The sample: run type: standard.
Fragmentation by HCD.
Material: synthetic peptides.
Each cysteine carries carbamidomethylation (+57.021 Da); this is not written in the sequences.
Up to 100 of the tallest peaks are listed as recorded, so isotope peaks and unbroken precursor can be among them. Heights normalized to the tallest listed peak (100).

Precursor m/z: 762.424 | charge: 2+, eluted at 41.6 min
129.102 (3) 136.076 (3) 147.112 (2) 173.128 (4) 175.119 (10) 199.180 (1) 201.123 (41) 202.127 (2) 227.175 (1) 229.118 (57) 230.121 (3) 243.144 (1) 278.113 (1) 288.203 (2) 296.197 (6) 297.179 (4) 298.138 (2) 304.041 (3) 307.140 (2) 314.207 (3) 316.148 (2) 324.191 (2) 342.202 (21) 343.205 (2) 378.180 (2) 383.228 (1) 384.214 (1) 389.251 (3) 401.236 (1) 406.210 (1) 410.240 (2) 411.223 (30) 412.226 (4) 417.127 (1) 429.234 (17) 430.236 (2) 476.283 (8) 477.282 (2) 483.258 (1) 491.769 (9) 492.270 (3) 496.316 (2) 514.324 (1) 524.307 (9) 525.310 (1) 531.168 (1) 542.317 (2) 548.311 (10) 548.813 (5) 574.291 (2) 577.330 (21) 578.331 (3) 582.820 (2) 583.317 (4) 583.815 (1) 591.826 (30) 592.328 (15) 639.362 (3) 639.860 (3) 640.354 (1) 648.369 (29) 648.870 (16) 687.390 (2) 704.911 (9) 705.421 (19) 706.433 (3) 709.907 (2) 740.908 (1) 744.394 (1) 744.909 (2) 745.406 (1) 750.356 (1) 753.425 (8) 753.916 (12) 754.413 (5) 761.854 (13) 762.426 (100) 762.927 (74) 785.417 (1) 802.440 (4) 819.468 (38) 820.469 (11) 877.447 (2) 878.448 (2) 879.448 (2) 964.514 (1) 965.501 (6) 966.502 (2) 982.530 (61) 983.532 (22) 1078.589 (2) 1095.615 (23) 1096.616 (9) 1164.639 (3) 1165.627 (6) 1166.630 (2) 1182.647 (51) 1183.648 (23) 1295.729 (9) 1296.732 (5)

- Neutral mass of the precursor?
  Neutral mass: 1522.833 Da; formula: (m/z − 1.00728) × 2.

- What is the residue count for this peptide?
  13 residues long.

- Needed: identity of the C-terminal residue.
  It is arginine (R).

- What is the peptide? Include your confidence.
  DLLSLYNKTSTIR
Estimated confidence: very strong, 99%

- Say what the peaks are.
  immonium Y at 136.076 | y1 at 175.119 | int. LL-CO at 199.180 | a2 at 201.123 | a2 isotope at 202.127 | int. LL at 227.175 | b2 at 229.118 | b2 isotope at 230.121 | int. NK at 243.144 | int. YN at 278.113 | y2 at 288.203 | a3 at 314.207 | b3-H2O at 324.191 | b3 at 342.202 | b3 isotope at 343.205 | y3 at 389.251 | y7-H2O^2 at 401.236 | int. YNK at 406.210 | y7^2 at 410.240 | b4-H2O at 411.223 | b4-H2O isotope at 412.226 | b4 at 429.234 | b4 isotope at 430.236 | y4 at 476.283 | y4 isotope at 477.282 | y8-NH3^2 at 483.258 | y8^2 at 491.769 | y8^2 isotope at 492.270 | a5 at 514.324 | b5-H2O at 524.307 | b5-H2O isotope at 525.310 | b5 at 542.317 | y9^2 at 548.311 | y9^2 isotope at 548.813 | y5 at 577.330 | y5 isotope at 578.331 | y10-H2O^2 at 582.820 | y10-NH3^2 at 583.317 | y10-NH3^2 isotope at 583.815 | y10^2 at 591.826 | y10^2 isotope at 592.328 | y11-H2O^2 at 639.362 | y11-NH3^2 at 639.860 | y11^2 at 648.369 | y11^2 isotope at 648.870 | y12^2 at 704.911 | y6 at 705.421 | prec-H2O^2 at 753.425 | prec-NH3^2 at 753.916 | prec-NH3^2 isotope at 754.413 | prec^2 at 762.426 | prec^2 isotope at 762.927 | y7-NH3 at 802.440 | y7 at 819.468 | y7 isotope at 820.469 | y8-H2O at 964.514 | y8-NH3 at 965.501 | y8-NH3 isotope at 966.502 | y8 at 982.530 | y8 isotope at 983.532 | y9-NH3 at 1078.589 | y9 at 1095.615 | y9 isotope at 1096.616 | y10-H2O at 1164.639 | y10-NH3 at 1165.627 | y10-NH3 isotope at 1166.630 | y10 at 1182.647 | y10 isotope at 1183.648 | y11 at 1295.729 | y11 isotope at 1296.732

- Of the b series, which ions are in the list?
  b2, b3, b4 and b5.

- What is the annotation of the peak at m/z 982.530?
  At m/z 982.530 the ion is y8, which denotes the last 8 residues (YNKTSTIR), charge 1+.

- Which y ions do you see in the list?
  y1, y2, y3, y4, y5, y6, y7, y8, y9, y10, y11 and y12.